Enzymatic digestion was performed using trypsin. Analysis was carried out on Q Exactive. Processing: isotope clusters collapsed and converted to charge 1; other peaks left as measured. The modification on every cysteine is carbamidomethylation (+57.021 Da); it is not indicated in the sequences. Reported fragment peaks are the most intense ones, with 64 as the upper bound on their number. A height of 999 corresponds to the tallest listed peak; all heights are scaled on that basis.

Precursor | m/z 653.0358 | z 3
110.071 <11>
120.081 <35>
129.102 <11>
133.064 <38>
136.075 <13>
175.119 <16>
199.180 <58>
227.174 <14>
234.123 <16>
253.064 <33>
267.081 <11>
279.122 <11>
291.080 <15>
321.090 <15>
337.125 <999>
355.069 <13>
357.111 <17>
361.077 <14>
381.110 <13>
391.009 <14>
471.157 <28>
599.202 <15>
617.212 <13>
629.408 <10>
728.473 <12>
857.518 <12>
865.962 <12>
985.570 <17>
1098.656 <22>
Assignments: 175.119 (y1) | 199.180 (a2) | 227.174 (b2) | 629.408 (y5) | 728.473 (y6) | 857.518 (y7) | 865.962 (y15^2+) | 985.570 (y8) | 1098.656 (y9)
ID: IITTSDEVLQEVVNLKR, good
Modified residues: none
Theoretical neutral mass: 1956.0892 Da
Error: -1.8 ppm
Bonds covered: 7 of 16
Precursor neutral mass: 1956.086 Da